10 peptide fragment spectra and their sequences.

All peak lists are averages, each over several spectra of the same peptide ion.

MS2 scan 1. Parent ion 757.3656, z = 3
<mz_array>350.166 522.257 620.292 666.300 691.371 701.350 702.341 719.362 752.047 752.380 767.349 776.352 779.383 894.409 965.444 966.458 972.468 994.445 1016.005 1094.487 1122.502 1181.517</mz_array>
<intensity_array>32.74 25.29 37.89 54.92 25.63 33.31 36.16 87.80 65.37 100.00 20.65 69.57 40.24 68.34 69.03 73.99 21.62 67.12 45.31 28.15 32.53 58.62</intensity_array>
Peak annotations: 666.300 = y(5), 779.383 = y(6) +L, 894.409 = y(7) +D, 965.444 = y(8) +A, 1094.487 = y(9) +E, 1181.517 = y(10) +S, 776.352 = y(14)(2+), 350.166 = b(3) +SVY, 620.292 = b(6) +VGN, 719.362 = b(7) +V, 767.349 = y(14)-H2O(2+), 701.350 = b(7)-H2O, 702.341 = b(7)-NH3, 972.468 = b(10)-H2O, 691.371 = a(7), 966.458 = y(8)+i
Assignment: SVYVGNVPSSVSEADLENEFK (90%)
Mods: none
Cleavages seen: 9 of 20
Residues the ladder does not order: S1-Y3, V4-N6, P8-V11, E17-K21

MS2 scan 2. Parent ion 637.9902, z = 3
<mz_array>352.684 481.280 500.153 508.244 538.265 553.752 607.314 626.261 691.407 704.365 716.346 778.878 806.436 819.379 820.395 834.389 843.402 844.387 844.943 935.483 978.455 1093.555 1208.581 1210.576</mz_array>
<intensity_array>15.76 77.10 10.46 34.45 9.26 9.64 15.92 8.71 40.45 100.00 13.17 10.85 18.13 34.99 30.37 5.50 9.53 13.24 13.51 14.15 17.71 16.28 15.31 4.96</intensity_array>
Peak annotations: 508.244 = y(4), 607.314 = y(5) +V, 704.365 = y(6) +P, 352.684 = y(6)(2+), 819.379 = y(7) +D, 553.752 = y(10)(2+) +ESA, 716.346 = y(13)(2+) +PID, 481.280 = b(4), 691.407 = b(6) +PI, 806.436 = b(7) +D, 935.483 = b(8) +E, 1093.555 = b(10) +SA, 1208.581 = b(11) +D, 538.265 = b(10)-H2O(2+), 820.395 = y(7)+i
Assignment: RIPNPIDESADPVADFR (99%)
Mods: none
Cleavages seen: 8 of 16
Residues the ladder does not order: R1-N4, P5-I6, S9-A10, A14-R17

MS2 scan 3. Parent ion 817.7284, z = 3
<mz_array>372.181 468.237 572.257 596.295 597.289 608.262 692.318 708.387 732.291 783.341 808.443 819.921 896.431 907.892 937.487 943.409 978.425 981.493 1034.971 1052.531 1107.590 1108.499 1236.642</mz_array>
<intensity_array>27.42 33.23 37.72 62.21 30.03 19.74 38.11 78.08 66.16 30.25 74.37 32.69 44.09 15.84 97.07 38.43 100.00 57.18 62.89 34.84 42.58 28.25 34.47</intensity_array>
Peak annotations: 468.237 = y(4), 596.295 = y(5) +Q, 808.443 = y(7) +VL, 937.487 = y(8) +E, 1107.590 = y(10) +GI, 1236.642 = y(11) +E, 372.181 = b(5), 572.257 = b(7) +AE, 732.291 = b(8) +C(cam), 597.289 = y(5)+i
Assignment: SAAAAAEC(cam)PASVEEGIEVLQAYSK (90%)
Mods: carbamidomethylation on C8
Cleavages seen: 9 of 23
Residues the ladder does not order: S1-A5, A6-E7, P9-E13, G15-I16, V18-L19, A21-K24

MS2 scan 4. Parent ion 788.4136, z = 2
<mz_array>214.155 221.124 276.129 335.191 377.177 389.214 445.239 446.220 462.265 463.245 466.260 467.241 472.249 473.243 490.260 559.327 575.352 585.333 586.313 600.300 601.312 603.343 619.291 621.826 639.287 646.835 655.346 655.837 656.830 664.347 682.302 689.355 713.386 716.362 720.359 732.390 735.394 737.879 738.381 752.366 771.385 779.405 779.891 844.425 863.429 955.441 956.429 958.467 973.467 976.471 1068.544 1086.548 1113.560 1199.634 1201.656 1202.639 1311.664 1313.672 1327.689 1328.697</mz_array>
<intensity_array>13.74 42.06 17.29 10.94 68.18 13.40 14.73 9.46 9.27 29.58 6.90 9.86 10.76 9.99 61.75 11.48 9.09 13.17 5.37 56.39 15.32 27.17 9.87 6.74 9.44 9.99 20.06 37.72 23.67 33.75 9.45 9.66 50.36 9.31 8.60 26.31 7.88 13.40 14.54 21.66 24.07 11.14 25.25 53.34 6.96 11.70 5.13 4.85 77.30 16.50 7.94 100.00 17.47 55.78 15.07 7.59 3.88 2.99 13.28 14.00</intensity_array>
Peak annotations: 335.191 = y(3) +STK, 463.245 = y(4) +Q, 600.300 = y(5) +H, 713.386 = y(6) +I, 844.425 = y(7) +M, 973.467 = y(8) +E, 1086.548 = y(9) +L, 1199.634 = y(10) +L, 1327.689 = y(11) +Q, 664.347 = y(11)(2+), 737.879 = y(12)(2+) +F, 377.177 = b(3) +TFQ, 490.260 = b(4) +L, 603.343 = b(5) +L, 732.390 = b(6) +E, 863.429 = b(7) +M, 1113.560 = b(9) +IH, 445.239 = y(4)-H2O, 446.220 = y(4)-NH3, 956.429 = y(8)-NH3, 1068.544 = y(9)-H2O, 655.346 = y(11)-H2O(2+), 472.249 = b(4)-H2O, 585.333 = b(5)-H2O, 586.313 = b(5)-NH3, 221.124 = a(2), 462.265 = a(4), 575.352 = a(5), 779.405 = parent-H2O(2+), 779.891 = parent-NH3(2+), 276.129 = int(FQ), 389.214 = int(FQL), 601.312 = y(5)+i, 738.381 = y(12)(2+)+i, 1328.697 = y(11)+i
Assignment: TFQLLEMIHQSTK (99%)
Mods: none
Cleavages seen: 10 of 12
Residues the ladder does not order: S11-K13

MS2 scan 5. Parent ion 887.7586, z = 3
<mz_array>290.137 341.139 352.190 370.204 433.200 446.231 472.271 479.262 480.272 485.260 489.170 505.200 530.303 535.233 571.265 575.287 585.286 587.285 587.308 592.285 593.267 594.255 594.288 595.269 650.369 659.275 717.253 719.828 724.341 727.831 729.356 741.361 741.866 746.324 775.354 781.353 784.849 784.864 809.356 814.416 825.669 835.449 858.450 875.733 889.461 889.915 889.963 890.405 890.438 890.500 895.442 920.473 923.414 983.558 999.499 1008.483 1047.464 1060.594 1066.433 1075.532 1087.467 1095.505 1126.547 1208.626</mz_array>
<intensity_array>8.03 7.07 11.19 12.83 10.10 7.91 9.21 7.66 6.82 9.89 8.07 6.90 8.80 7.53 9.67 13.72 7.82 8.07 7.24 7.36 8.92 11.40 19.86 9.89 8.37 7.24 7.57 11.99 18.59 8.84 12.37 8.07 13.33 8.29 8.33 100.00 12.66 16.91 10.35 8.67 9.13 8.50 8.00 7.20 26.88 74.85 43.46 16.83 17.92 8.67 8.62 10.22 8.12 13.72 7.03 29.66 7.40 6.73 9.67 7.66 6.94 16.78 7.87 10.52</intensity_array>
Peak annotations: 290.137 = y(2) +DR, 446.231 = y(4) +GV, 724.341 = y(6) +MF, 781.353 = y(7) +G, 1008.483 = y(9) +NL, 1095.505 = y(10) +S, 1208.626 = y(11) +L, 370.204 = b(3) +QLQ, 1047.464 = b(9), 575.287 = y(5)-H2O, 352.190 = b(3)-H2O, 1087.467 = b(10)-NH3, 341.139 = int(PNE)
Assignment: QLQPNEYSSGTFTLSNLGMFGVDR (90%)
Mods: none
Cleavages seen: 9 of 23
Residues the ladder does not order: Q1-Q3, P4-S9, G10-T13, N16-L17, M19-F20, G21-V22, D23-R24

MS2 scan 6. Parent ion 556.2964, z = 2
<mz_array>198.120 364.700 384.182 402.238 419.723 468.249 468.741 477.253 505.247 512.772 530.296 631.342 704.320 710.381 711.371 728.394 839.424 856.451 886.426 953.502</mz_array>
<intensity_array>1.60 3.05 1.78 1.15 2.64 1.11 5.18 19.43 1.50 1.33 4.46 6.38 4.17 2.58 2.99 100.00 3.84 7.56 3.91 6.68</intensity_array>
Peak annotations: 402.238 = y(3) +NIR, 530.296 = y(5) +GA, 631.342 = y(6) +T, 728.394 = y(7) +P, 364.700 = y(7)(2+), 856.451 = y(8) +Q, 953.502 = y(9) +P, 477.253 = y(9)(2+), 512.772 = y(10)(2+) +A, 384.182 = b(4), 710.381 = y(7)-H2O, 711.371 = y(7)-NH3, 839.424 = y(8)-NH3, 419.723 = y(8)-H2O(2+), 468.249 = y(9)-H2O(2+), 468.741 = y(9)-NH3(2+)
Assignment: SAPQPTGANIR (99%)
Mods: none
Cleavages seen: 7 of 10
Residues the ladder does not order: G7-A8, N9-R11

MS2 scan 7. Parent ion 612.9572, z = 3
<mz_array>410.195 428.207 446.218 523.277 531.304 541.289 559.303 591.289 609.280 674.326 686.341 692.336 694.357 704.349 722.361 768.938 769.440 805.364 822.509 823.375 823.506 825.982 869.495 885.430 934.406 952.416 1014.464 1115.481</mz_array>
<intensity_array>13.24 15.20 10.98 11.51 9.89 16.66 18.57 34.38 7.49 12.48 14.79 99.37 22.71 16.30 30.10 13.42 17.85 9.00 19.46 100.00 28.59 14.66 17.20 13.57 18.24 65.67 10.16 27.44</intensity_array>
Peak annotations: 591.289 = y(5), 692.336 = y(6) +T, 823.375 = y(7) +M, 952.416 = y(8) +E, 1115.481 = y(9) +Y, 446.218 = b(5), 559.303 = b(6) +L, 722.361 = b(7) +Y, 885.430 = b(8) +Y, 1014.464 = b(9) +E, 674.326 = y(6)-H2O, 805.364 = y(7)-H2O, 934.406 = y(8)-H2O, 428.207 = b(5)-H2O, 541.289 = b(6)-H2O, 704.349 = b(7)-H2O, 531.304 = a(6)
Assignment: STGISLYYEMTDESLK (90%)
Mods: none
Cleavages seen: 7 of 15
Residues the ladder does not order: S1-S5, D12-K16

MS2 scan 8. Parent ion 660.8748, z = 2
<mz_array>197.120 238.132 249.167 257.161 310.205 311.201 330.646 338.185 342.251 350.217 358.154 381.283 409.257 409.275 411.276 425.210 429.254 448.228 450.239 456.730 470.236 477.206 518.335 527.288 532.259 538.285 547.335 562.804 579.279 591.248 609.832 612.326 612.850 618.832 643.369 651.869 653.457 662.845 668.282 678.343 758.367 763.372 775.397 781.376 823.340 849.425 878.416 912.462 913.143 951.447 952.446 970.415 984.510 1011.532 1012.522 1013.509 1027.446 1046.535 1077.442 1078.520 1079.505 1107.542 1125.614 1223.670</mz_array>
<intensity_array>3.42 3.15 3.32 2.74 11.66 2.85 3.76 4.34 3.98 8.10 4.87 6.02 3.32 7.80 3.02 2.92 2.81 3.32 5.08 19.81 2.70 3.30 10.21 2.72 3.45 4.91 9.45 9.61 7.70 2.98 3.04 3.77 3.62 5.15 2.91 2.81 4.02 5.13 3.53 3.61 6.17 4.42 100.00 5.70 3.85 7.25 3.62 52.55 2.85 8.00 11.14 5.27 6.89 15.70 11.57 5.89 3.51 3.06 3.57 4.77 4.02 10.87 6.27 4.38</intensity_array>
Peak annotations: 450.239 = y(4), 579.279 = y(5) +E, 678.343 = y(6) +V, 775.397 = y(7) +P, 912.462 = y(8) +H, 456.730 = y(8)(2+), 1011.532 = y(9) +V, 562.804 = y(10)(2+) +I, 1223.670 = y(11) +V, 310.205 = b(3) +PVI, 409.275 = b(4) +V, 758.367 = y(7)-NH3, 381.283 = a(4), 651.869 = parent-H2O(2+), 350.217 = int(IVH), 1012.522 = y(9)+i, 1013.509 = y(9)+2i
Assignment: PVIVHPVEFAGR (99%)
Mods: none
Cleavages seen: 8 of 11
Residues the ladder does not order: F9-R12

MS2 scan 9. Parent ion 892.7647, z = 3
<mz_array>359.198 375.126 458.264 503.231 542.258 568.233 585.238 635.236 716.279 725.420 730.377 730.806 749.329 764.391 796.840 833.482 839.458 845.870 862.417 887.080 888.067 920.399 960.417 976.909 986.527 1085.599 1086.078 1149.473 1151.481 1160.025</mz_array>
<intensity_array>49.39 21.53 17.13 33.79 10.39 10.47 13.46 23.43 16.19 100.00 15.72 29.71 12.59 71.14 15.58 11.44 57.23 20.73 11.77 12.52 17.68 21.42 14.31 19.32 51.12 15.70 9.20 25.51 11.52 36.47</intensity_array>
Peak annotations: 359.198 = y(3) +PSR, 458.264 = y(4) +V, 725.420 = y(7) +PLG, 839.458 = y(8) +N, 986.527 = y(9) +F, 1085.599 = y(10) +V, 764.391 = y(14)(2+), 375.126 = b(3) +QDM, 635.236 = b(5) +PY, 1149.473 = b(10), 887.080 = parent-NH3(3+), 542.258 = int(PVDMV)
Assignment: QDMPYLQDGTPVDMVFNPLGVPSR (90%)
Mods: none
Cleavages seen: 9 of 23
Residues the ladder does not order: Q1-M3, P4-Y5, L6-T10, P11-M14, P18-G20, P22-R24

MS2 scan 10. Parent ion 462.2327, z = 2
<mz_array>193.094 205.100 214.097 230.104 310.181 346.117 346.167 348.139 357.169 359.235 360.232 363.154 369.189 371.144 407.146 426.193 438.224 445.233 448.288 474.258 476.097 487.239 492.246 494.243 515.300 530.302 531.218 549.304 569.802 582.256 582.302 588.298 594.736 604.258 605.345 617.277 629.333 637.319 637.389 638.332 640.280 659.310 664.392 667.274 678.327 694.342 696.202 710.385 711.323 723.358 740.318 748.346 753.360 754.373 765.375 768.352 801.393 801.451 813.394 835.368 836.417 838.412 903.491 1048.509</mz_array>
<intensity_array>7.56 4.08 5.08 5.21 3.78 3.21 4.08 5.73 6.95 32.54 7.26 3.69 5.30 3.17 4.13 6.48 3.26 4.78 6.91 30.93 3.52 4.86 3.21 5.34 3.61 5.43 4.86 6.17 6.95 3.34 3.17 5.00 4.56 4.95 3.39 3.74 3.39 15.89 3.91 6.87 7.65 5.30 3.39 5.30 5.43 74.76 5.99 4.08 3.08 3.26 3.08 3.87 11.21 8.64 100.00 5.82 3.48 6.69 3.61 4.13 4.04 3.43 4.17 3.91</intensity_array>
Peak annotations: 359.235 = y(3) +LAR, 474.258 = y(4) +D, 637.319 = y(5) +Y, 694.342 = y(6) +G, 765.375 = y(7) +A, 836.417 = y(8) +A, 230.104 = b(3) +SAA, 748.346 = y(7)-NH3, 407.146 = int(AGYD), 638.332 = y(5)+i
Assignment: SAAGYDLAR (99%)
Mods: none
Cleavages seen: 6 of 8
Residues the ladder does not order: L7-R9

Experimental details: Species: Zea mays. Fragmentation type: CID.